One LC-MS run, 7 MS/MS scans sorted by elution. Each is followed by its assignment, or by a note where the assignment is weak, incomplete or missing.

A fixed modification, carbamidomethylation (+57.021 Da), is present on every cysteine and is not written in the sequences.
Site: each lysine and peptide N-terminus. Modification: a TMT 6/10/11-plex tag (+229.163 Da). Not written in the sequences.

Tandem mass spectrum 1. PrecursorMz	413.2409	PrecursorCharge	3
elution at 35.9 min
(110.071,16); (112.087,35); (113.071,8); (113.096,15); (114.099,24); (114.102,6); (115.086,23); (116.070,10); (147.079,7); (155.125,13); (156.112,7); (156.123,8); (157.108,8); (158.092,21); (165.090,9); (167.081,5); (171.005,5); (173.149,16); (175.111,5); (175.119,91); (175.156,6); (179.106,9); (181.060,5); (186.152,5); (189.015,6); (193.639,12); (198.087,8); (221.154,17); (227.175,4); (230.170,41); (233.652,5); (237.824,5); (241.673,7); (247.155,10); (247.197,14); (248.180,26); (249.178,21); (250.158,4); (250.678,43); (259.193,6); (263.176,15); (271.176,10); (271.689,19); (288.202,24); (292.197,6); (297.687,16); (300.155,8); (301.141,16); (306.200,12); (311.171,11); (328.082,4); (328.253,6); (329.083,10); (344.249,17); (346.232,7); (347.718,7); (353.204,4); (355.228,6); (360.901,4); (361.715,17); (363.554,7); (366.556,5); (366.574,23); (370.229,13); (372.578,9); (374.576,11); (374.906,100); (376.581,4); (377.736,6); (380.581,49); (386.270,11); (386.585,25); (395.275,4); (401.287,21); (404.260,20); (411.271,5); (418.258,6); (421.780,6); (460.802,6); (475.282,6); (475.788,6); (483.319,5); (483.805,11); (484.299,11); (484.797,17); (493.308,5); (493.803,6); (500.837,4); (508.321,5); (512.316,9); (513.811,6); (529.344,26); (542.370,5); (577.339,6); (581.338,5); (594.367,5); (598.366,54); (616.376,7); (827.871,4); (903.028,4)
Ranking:
1. RRS(ph)QLLR | 99%
Ion assignments: 112.087 = immonium R-NH3, 157.108 = y1-H2O, 158.092 = y1-NH3, 175.119 = y1, 193.639 = b1²⁺, 230.170 = cleaved tag, 263.176 = b2-NH3²⁺, 271.176 = y2-NH3, 271.689 = b2²⁺, 288.202 = y2, 306.200 = b3-H3PO4²⁺, 370.229 = b4-H3PO4²⁺, 377.736 = y6-H3PO4²⁺, 380.581 = parent-H3PO4³⁺, 386.270 = b1, 401.287 = y3, 512.316 = y4-NH3, 529.344 = y4, 542.370 = b2, 598.366 = y5-H3PO4

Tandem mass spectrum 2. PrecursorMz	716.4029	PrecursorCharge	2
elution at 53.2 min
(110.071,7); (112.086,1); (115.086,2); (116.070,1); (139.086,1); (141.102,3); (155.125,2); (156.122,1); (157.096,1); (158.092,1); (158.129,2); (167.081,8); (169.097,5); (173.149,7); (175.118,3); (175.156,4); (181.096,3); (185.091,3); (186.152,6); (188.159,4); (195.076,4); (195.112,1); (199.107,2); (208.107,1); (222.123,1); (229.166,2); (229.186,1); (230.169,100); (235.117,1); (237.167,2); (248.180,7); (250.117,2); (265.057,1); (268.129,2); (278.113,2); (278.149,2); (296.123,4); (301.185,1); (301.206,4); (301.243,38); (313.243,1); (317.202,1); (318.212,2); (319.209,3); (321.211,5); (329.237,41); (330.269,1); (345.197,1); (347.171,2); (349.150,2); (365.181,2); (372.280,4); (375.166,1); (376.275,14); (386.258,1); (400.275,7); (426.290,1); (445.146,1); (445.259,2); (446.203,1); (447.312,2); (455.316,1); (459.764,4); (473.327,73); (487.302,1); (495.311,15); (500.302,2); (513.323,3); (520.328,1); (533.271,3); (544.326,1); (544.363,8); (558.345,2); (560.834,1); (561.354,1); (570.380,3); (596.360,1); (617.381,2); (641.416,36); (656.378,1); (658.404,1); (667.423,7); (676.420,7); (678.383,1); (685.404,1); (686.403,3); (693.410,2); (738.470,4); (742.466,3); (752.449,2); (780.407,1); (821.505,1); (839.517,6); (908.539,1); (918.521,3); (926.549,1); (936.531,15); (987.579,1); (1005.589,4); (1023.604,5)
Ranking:
1. VPS(ph)PTPAPK | 99%
Ion assignments: 141.102 = internal-PA-CO, 169.097 = internal-PA, 181.096 = internal-PT-H2O, 199.107 = internal-PT, 230.169 = cleaved tag, 265.057 = internal-PS(ph), 301.243 = a1, 321.211 = y4²⁺, 329.237 = b1, 376.275 = y1, 426.290 = b2, 455.316 = y2-H2O, 473.327 = y2, 495.311 = b3-H3PO4, 544.363 = y3, 641.416 = y4, 693.410 = b5-H3PO4, 742.466 = y5, 821.505 = y6-H2O, 839.517 = y6, 908.539 = y7-H3PO4, 1005.589 = y8-H3PO4

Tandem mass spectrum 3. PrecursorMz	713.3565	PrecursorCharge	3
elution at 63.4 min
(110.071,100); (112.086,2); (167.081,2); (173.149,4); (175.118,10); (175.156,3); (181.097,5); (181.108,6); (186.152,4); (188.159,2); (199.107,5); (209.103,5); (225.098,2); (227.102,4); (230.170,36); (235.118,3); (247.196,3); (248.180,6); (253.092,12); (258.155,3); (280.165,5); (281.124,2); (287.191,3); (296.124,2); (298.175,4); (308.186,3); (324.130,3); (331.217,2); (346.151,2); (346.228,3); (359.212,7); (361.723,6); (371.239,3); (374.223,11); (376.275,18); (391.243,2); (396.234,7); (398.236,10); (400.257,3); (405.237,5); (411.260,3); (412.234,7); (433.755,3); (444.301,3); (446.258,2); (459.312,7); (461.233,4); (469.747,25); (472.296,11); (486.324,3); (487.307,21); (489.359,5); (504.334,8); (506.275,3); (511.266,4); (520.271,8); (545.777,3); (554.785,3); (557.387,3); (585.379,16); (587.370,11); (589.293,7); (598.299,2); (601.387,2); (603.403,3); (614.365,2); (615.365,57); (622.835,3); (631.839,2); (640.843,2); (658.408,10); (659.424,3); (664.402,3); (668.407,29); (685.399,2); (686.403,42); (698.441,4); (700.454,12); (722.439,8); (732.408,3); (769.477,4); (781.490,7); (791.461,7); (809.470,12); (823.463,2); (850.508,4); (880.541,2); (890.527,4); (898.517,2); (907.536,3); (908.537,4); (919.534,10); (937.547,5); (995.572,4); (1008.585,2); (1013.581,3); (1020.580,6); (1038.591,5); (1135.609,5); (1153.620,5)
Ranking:
1. GSLQAHDTS(ph)SLPTVIM(ox)R | 40%
2. GSLQAHDT(ph)SSLPTVIM(ox)R | 40%
3. GSLQAHDTSS(ph)LPTVIM(ox)R | 15%
The fragments leave the site open.
Ion assignments (best match): 110.071 = immonium H, 112.086 = immonium R-NH3, 175.118 = y1, 181.097 = internal-PT-H2O, 181.108 = internal-AH-CO, 199.107 = internal-PT, 209.103 = internal-AH, 225.098 = internal-HD-CO, 230.170 = cleaved tag, 253.092 = internal-HD, 258.155 = y2-CH4SO, 280.165 = internal-SLP-H2O, 287.191 = b1, 298.175 = internal-SLP, 324.130 = internal-AHD, 346.228 = a2, 371.239 = y3-CH4SO, 374.223 = b2, 411.260 = internal-LPTV, 412.234 = b6²⁺, 459.312 = a3, 461.233 = b7-NH3²⁺, 469.747 = b7²⁺, 487.307 = b3, 511.266 = b8-H2O²⁺, 520.271 = b8²⁺, 554.785 = b9-H3PO4²⁺, 587.370 = a4, 598.299 = b10-H3PO4²⁺, 615.365 = b4, 658.408 = a5, 668.407 = y6-CH4SO, 686.403 = b5, 732.408 = y6, 781.490 = y7-CH4SO, 823.463 = b6

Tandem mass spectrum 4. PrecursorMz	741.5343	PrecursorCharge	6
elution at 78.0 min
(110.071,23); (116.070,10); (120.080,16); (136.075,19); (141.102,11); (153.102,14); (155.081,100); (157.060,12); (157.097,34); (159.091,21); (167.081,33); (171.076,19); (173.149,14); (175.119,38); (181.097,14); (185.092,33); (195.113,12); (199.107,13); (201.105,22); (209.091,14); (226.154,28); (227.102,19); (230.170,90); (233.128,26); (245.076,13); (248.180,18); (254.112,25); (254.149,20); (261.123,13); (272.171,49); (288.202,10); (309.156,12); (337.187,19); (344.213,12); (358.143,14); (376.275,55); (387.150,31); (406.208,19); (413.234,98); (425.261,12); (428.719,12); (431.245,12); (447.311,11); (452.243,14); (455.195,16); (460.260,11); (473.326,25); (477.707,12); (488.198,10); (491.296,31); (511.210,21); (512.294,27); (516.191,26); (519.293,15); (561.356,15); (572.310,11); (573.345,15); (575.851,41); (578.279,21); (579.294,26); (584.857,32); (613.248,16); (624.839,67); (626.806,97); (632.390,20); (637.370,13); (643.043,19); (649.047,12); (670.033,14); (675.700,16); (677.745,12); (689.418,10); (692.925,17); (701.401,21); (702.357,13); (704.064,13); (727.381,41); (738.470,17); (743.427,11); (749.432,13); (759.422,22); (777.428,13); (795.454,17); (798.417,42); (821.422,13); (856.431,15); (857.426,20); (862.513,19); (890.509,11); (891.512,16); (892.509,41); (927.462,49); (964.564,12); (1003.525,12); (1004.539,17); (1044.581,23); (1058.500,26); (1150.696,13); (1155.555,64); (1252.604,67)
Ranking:
1. NS(ph)PVTKT(ph)PPRDLPTIPGVTSPSSDEPPMEASQSHLR | 50%
2. NS(ph)PVT(ph)KTPPRDLPTIPGVTSPSSDEPPMEASQSHLR | 10%
3. NS(ph)PVTKTPPRDLPTIPGVTS(ph)PSSDEPPMEASQSHLR | 10%
4. NS(ph)PVTKTPPRDLPT(ph)IPGVTSPSSDEPPMEASQSHLR | 5%
5. other | 25%
The fragments leave the site open.
Ion assignments (best match): 110.071 = immonium H, 175.119 = y1, 230.170 = cleaved tag, 254.149 = internal-PGV, 288.202 = y2, 344.213 = b1, 358.143 = internal-PME, 387.150 = internal-PSSD, 413.234 = b2-H3PO4, 425.261 = y3, 455.195 = internal-EPPM, 511.210 = b2, 512.294 = y4, 516.191 = internal-PSSDE, 578.279 = y10²⁺, 613.248 = internal-PSSDEP, 624.839 = b7-H3PO4²⁺, 626.806 = y11²⁺, 727.381 = y6, 798.417 = y7, 927.462 = y8, 1058.500 = y9, 1155.555 = y10, 1252.604 = y11

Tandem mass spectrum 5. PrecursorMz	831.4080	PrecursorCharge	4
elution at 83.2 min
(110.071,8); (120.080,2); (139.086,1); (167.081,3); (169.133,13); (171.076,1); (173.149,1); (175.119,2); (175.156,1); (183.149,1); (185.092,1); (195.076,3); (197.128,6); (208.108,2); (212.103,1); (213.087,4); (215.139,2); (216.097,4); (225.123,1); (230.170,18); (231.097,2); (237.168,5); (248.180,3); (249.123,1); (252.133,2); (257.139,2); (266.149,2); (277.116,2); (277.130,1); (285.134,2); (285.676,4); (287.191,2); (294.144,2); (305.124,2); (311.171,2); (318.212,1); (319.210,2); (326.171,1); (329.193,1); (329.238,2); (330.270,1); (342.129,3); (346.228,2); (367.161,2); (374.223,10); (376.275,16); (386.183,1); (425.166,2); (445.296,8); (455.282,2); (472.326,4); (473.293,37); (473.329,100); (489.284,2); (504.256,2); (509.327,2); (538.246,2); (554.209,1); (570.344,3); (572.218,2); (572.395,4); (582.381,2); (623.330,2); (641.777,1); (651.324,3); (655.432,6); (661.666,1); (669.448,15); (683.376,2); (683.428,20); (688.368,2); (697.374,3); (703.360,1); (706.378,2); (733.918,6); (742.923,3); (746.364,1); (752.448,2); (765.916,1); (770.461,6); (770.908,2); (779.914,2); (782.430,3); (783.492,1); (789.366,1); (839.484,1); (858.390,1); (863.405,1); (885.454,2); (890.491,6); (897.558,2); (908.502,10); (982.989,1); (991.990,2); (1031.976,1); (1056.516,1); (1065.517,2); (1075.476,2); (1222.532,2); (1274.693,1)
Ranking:
1. GSVPLSS(ph)S(ph)PPATHFPDETEITNPVPK | 30%
2. GSVPLSSS(ph)PPATHFPDETEIT(ph)NPVPK | 15%
3. GSVPLSSS(ph)PPATHFPDET(ph)EITNPVPK | 15%
4. GSVPLSSS(ph)PPAT(ph)HFPDETEITNPVPK | 15%
5. other | 25%
The fragments leave the site open.
Ion assignments (best match): 110.071 = immonium H, 120.080 = immonium F, 169.133 = internal-VP-CO, 185.092 = internal-PD-CO, 197.128 = internal-VP, 212.103 = internal-NP, 213.087 = internal-PD, 215.139 = internal-IT, 216.097 = internal-TN, 230.170 = cleaved tag, 231.097 = internal-ET, 237.168 = y2²⁺, 257.139 = internal-HF-CO, 266.149 = internal-PPA, 285.134 = internal-HF, 287.191 = b1, 311.171 = internal-NPV, 342.129 = internal-PDE, 346.228 = a2, 374.223 = b2, 376.275 = y1, 386.183 = internal-THF, 445.296 = a3, 455.282 = b3-H2O, 473.293 = b3, 473.329 = y2, 504.256 = internal-PPATH, 570.344 = b4, 572.218 = internal-PDETE, 572.395 = y3, 651.324 = internal-PPATHF, 655.432 = a5, 669.448 = y4, 683.428 = b5, 752.448 = b6-H2O, 770.461 = b6, 783.492 = y5, 839.484 = b7-H3PO4

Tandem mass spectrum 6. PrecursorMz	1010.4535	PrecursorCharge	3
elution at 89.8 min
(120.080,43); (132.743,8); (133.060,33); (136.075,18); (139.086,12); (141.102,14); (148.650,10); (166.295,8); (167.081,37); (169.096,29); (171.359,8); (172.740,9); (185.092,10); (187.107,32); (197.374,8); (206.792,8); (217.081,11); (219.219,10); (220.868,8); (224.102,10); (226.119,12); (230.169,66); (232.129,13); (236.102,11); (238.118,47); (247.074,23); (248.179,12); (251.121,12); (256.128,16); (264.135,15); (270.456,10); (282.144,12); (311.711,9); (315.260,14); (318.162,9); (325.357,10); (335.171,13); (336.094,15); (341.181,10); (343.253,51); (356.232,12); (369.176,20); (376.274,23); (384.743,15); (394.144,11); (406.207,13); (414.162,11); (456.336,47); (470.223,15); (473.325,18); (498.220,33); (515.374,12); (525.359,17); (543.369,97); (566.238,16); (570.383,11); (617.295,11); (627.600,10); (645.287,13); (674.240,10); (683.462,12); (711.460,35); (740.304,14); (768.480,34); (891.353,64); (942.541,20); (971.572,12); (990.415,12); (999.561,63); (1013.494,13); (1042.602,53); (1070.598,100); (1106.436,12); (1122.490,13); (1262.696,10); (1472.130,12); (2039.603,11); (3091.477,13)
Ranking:
1. LLSPAGSSGAPAS(ph)PACSSPPSSEFMDVN | 60%
2. LLSPAGSSGAPASPACSS(ph)PPSSEFMDVN | 25%
3. other | 15%
The fragments leave the site open.
Ion assignments (best match): 120.080 = immonium F, 133.060 = y1, 226.119 = internal-PAG, 230.169 = cleaved tag, 232.129 = y2, 238.118 = internal-SPA-H2O, 256.128 = internal-SPA, 264.135 = internal-SPP-H2O, 282.144 = internal-SPP, 315.260 = a1, 336.094 = internal-PAS(ph), 343.253 = b1, 369.176 = internal-SSPP, 394.144 = internal-FMD, 456.336 = b2, 498.220 = internal-PPSSE, 515.374 = a3, 525.359 = b3-H2O, 543.369 = b3, 645.287 = internal-PPSSEF, 683.462 = a5, 711.460 = b5, 768.480 = b6, 942.541 = b8, 971.572 = a9, 999.561 = b9, 1042.602 = a10, 1070.598 = b10

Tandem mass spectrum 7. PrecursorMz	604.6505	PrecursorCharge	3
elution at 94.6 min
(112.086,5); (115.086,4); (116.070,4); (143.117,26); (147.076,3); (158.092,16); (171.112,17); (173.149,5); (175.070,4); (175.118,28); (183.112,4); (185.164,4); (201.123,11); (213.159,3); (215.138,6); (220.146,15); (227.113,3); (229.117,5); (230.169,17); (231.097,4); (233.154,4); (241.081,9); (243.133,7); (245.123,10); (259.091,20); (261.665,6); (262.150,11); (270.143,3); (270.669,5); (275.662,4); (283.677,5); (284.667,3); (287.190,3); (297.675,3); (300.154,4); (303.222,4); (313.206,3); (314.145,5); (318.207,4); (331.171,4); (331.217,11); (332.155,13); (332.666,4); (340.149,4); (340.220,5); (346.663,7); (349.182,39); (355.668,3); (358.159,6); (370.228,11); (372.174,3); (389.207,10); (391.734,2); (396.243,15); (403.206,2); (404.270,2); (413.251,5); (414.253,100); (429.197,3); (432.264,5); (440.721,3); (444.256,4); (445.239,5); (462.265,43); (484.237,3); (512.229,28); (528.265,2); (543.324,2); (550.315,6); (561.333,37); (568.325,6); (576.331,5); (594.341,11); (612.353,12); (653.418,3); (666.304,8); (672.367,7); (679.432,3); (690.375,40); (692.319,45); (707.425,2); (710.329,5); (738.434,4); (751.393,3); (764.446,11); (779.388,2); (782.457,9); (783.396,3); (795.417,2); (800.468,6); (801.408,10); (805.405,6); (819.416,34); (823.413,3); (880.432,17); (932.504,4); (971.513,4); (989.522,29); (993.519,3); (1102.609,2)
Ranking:
1. TT(ph)PTLGLEEVLSSR | 98%
Ion assignments: 112.086 = immonium R-NH3, 143.117 = internal-LG-CO, 147.076 = internal-SS-CO, 158.092 = y1-NH3, 171.112 = internal-LG, 175.070 = internal-SS, 175.118 = y1, 183.112 = internal-LS-H2O, 185.164 = internal-VL-CO, 201.123 = internal-LS, 213.159 = internal-VL, 215.138 = internal-TL, 229.117 = internal-EV, 230.169 = cleaved tag, 231.097 = internal-EE-CO, 241.081 = internal-EE-H2O, 243.133 = internal-LE, 245.123 = y2-NH3, 259.091 = internal-EE, 262.150 = y2, 300.154 = internal-GLE, 303.222 = a1, 331.171 = y3-H2O, 331.217 = b1, 332.155 = y3-NH3, 340.149 = internal-EEV-H2O, 349.182 = y3, 358.159 = internal-EEV, 372.174 = internal-LEE, 414.253 = b2-H3PO4, 429.197 = internal-GLEE, 444.256 = y4-H2O, 445.239 = y4-NH3, 462.265 = y4, 484.237 = a2, 512.229 = b2, 543.324 = y5-H2O, 561.333 = y5, 612.353 = b4-H3PO4, 672.367 = y6-H2O, 690.375 = y6, 692.319 = b4-H2O, 710.329 = b4, 782.457 = b6-H3PO4, 795.417 = a5, 801.408 = y7-H2O, 805.405 = b5-H2O, 819.416 = y7, 823.413 = b5, 880.432 = b6, 932.504 = y8, 971.513 = y9-H2O, 989.522 = y9, 993.519 = b7, 1102.609 = y10

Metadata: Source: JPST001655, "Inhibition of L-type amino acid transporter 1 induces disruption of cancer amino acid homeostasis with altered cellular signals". The sample comes from Homo sapiens. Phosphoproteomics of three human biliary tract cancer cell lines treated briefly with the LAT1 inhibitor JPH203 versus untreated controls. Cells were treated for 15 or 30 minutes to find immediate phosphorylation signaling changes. Recorded for this sample: material: biliary tract cancer cells; strain: KKU-100; time: 15 min; extract: Fe(III)-IMAC phosphopeptide enrichment. Protease: trypsin. The spectra were recorded on Q Exactive.